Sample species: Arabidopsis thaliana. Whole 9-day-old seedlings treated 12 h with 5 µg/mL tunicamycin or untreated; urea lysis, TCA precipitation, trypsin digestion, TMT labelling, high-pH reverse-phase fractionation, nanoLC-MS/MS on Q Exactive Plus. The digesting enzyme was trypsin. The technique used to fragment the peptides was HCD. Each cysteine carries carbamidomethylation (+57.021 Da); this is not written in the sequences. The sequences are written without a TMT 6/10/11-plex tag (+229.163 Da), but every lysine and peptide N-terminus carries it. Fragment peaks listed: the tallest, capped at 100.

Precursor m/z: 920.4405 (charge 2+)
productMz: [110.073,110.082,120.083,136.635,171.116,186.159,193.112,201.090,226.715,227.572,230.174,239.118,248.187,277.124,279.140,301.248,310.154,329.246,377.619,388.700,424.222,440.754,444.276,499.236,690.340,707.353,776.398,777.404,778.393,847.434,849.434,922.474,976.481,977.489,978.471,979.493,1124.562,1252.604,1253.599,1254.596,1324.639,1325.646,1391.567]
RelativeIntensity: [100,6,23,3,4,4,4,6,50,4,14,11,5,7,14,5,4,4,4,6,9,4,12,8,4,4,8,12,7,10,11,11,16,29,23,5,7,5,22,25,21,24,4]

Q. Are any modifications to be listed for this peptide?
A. None.

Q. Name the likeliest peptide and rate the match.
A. VDTCAAEFEAHTPY, probability 0.99

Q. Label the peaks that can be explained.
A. 110.073 [imm. H], 120.083 [imm. F], 230.174 [tag ion], 279.140 [y2], 301.248 [a1], 310.154 [internal-AHT], 329.246 [b1], 444.276 [b2], 499.236 [y4-H2O], 776.398 [b5], 847.434 [b6], 976.481 [b7], 1252.604 [b9]

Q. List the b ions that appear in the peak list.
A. b1, b2, b5, b6, b7 and b9.

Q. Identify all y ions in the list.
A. y2.

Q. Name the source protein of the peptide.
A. Carbamoyl phosphate synthase arginine-specific large chain, chloroplastic (CARB, Q42601), residues 620 to 633 (other genes whose proteins hold it: 3).